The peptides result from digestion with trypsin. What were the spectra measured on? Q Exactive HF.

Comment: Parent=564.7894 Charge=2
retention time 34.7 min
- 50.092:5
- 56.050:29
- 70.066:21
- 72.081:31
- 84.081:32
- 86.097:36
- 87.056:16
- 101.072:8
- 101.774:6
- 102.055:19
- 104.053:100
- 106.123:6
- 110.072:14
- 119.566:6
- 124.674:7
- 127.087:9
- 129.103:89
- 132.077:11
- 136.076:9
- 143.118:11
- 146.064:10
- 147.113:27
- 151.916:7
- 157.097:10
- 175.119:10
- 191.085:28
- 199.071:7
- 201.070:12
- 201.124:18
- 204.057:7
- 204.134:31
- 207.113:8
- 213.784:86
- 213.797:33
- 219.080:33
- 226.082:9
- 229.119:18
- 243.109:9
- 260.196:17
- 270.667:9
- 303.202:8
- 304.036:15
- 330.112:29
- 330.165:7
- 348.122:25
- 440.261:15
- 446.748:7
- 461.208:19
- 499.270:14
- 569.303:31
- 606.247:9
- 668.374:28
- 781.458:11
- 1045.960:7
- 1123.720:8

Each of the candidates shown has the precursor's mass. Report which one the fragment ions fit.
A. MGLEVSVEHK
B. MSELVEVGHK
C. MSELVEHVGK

C = MSELVEHVGK. Matched ions (b and y): 2 for A, 9 for B and 11 for C.

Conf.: high, 99%
Marked peaks: 147.11: y(1)+; 204.13: y(2)+; 303.20: y(3)+; 440.26: y(4)+; 569.30: y(5)+; 668.37: y(6)+; 781.46: y(7)+; 499.27: y(9)++; 219.08: b(2)+; 348.12: b(3)+; 461.21: b(4)+; 129.10: y(1)-H2O+; 446.75: y(8)-H2O++; 201.07: b(2)-H2O+; 330.11: b(3)-H2O+; 191.09: a(2)+; 157.10: VG internal; 201.12: VE-CO internal; 229.12: VE internal; 330.17: SEL internal; 72.08: immonium V; 84.08: immonium K-NH3; 86.10: immonium L/I; 102.06: immonium E; 104.05: immonium M; 110.07: immonium H